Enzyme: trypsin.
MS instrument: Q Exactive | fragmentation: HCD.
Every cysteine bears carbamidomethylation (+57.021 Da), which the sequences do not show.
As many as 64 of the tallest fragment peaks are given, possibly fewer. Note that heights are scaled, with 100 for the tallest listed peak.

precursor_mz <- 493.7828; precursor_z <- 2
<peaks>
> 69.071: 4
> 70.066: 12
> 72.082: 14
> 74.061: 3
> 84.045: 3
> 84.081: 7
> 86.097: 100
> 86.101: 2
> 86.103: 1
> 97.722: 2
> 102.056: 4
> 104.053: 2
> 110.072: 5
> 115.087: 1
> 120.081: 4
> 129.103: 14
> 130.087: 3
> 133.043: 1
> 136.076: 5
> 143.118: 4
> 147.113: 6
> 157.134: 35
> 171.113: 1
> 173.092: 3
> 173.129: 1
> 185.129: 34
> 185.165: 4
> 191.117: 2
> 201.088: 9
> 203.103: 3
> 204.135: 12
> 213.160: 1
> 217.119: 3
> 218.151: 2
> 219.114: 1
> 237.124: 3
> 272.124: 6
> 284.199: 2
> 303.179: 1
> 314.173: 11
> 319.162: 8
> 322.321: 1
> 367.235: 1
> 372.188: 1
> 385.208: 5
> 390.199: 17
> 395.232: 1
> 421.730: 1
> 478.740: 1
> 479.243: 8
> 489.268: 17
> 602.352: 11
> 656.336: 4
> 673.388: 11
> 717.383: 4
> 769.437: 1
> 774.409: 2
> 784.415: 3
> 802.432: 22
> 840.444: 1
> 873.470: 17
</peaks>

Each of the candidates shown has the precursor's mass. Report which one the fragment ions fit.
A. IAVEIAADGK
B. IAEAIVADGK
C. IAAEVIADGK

Choose B, IAEAIVADGK. b and y ions matched to peaks: 9 for A, 13 for B and 10 for C.

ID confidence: 0.99
Peak identities: {"72.08": "V immonium", "84.05": "E-18 immonium", "84.08": "K-17 immonium", "86.10": "L/I immonium", "102.06": "E immonium", "129.10": "y1-18", "130.09": "y1-17", "143.12": "internal-VA-28", "147.11": "y1", "157.13": "a2", "171.11": "internal-VA", "173.09": "internal-AE-28", "185.13": "b2", "185.17": "internal-IV-28", "201.09": "internal-AE", "204.14": "y2", "213.16": "internal-IV", "272.12": "internal-AEA", "284.20": "internal-AIV", "314.17": "b3", "319.16": "y3", "372.19": "y4-18", "385.21": "b4", "390.20": "y4", "489.27": "y5", "602.35": "y6", "673.39": "y7", "784.42": "y8-18", "802.43": "y8", "840.44": "b9", "873.47": "y9"}